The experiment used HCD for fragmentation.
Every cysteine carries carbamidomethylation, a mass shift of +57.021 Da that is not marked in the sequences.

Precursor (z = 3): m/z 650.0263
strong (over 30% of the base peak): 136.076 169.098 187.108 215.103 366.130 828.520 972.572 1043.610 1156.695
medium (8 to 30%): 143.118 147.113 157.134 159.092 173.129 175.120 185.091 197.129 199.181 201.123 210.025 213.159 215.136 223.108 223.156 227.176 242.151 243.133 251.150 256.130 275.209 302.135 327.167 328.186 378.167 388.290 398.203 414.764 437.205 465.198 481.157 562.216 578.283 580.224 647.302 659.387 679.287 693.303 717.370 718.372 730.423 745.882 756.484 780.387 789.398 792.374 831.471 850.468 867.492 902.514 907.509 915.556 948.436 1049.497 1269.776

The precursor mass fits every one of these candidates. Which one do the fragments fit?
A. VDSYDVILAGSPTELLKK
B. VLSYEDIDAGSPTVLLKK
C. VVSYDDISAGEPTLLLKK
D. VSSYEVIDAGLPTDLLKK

Answer A: VDSYDVILAGSPTELLKK.

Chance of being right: 0.99
Peak identities:
imm(Y)	136.076
y1	147.113
int(SP)	185.091
a2	187.108
int(IL-CO)	199.181
int(VI)	213.159
b2	215.103
int(IL)	227.176
int(LAG)	242.151
int(EL)	243.133
y2	275.209
b3	302.135
int(DVI)	328.186
int(DSY)	366.130
int(YDV)	378.167
y3	388.290
y7²⁺	414.764
a4	437.205
b4	465.198
int(DSYD)	481.157
b5-H2O	562.216
b5	580.224
b6	679.287
b7	792.374
y7	828.520
y16²⁺	867.492
y8	915.556
y9	972.572
y10	1043.610
y11	1156.695
y12	1269.776